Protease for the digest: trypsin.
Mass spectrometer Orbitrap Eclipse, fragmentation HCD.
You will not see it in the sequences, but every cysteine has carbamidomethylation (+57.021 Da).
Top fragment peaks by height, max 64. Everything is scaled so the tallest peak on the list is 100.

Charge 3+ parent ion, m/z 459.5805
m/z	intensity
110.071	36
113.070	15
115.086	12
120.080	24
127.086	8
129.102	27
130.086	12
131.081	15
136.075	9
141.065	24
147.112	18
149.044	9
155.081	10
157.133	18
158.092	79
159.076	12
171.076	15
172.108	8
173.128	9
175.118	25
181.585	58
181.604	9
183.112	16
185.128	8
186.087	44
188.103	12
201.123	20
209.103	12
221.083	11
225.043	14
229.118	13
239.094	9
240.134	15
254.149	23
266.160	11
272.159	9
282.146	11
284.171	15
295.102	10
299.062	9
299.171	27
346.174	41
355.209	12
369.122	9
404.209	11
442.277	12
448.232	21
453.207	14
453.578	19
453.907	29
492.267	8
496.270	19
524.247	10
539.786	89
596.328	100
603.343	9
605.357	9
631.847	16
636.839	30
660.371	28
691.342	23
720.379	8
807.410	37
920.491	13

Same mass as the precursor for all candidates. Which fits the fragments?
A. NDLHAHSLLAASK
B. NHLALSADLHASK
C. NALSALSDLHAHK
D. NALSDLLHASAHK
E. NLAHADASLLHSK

Result: C, NALSALSDLHAHK. The b and y ions that match come to 2 for A, 2 for B, 15 for C, 9 for D and 4 for E.

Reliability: near certain
Interpreted peaks:
110.071	immonium H
129.102	y1-H2O
130.086	y1-NH3
131.081	int SA-CO
141.065	int SA-H2O
147.112	y1
157.133	int AL-CO
158.092	a2
159.076	int SA
173.128	int LS-CO
183.112	int LS-H2O
185.128	int AL
186.087	b2
201.123	int LS
209.103	int HA
229.118	int DL
254.149	int ALS-H2O
266.160	y2-H2O
272.159	int ALS
282.146	b3-NH3
284.171	y2
299.171	b3
355.209	y3
404.209	y7++
453.207	int SDLH
453.578	precursor-H2O+++
453.907	precursor-NH3+++
492.267	y4
496.270	y9++
539.786	y10++
596.328	y11++
605.357	y5
631.847	y12++
720.379	y6
807.410	y7
920.491	y8